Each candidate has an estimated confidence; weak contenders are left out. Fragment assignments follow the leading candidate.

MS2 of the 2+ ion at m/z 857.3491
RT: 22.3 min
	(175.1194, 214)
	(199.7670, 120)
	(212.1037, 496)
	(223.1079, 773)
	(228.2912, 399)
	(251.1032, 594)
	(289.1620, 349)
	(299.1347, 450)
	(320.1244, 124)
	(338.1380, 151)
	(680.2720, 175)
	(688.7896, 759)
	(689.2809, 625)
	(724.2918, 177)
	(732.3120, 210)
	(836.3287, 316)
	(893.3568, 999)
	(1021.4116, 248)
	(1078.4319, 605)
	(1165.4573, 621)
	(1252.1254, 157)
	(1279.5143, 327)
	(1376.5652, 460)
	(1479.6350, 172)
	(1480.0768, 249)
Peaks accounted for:
* 175.1194 = y1
* 289.1620 = y2
* 836.3287 = y7
* 893.3568 = y8
* 1021.4116 = y9
* 1078.4319 = y10
* 1165.4573 = y11
* 1279.5143 = y12
* 1376.5652 = y13
* 688.7896 = y13^2+
* 732.3120 = y14^2+
* 251.1032 = b2
* 338.1380 = b3
* 680.2720 = y13-NH3^2+
* 320.1244 = b3-H2O
* 223.1079 = a2
* 212.1037 = PN internal
* 299.1347 = SPN internal
Possible peptides:
1. SYSPNSGQGGSC[Carbamidomethyl]NENR (0.99)
Modified residues: carbamidomethylation on C12; Monoisotopic mass: 1712.6809 Da; Precursor mass error: +1.6 ppm; Matched intensity: 81%; Bond coverage: 10 of 15; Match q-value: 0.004; Measured neutral mass: 1712.684 Da; Order not shown by the fragments: S1-Y2, G10-E14

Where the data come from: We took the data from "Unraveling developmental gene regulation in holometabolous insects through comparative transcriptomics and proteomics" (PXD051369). Derived from Bombyx mori. Conditions of this sample: material: whole animal; time: egg, freshly laid (white); stage: egg. The protease here was trypsin. Run on Orbitrap Exploris 480, fragmented with HCD.